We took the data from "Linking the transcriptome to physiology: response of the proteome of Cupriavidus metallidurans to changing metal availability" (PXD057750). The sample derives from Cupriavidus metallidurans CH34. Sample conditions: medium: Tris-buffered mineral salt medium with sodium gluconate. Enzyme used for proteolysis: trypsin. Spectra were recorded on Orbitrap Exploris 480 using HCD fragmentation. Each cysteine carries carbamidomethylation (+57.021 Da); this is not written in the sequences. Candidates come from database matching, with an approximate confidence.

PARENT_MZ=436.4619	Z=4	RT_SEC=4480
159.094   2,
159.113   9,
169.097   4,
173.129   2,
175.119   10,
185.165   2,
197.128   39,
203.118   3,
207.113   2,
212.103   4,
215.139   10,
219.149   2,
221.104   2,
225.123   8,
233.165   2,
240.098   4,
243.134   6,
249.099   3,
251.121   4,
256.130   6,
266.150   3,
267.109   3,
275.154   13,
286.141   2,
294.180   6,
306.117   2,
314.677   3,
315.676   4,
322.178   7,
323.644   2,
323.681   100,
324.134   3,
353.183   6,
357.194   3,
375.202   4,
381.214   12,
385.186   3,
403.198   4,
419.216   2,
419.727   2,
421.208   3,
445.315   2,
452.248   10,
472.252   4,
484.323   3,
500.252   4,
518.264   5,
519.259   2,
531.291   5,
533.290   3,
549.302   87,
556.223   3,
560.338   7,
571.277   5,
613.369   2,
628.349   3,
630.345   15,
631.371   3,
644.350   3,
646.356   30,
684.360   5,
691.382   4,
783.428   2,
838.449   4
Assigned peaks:
y4 445.315
y5 +N[Deamidated] 560.338
y6 +M 691.382
y7 +F 838.449
y7^2 419.727
b2 +EH 267.109
b3 +G 324.134
b5 +MT 556.223
b2-H2O 249.099
b3-H2O 306.117
Ranking: {"EHGMTYSVFMN[Deamidated]GLKK": "85%", "something unlisted": "15%"}
Mods: deamidation on N11; Formula: C77H119N19O23S2; Intensity explained: 6%; Backbone bonds with an ion: 7 of 14; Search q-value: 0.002; Protein's organism: Cupriavidus metallidurans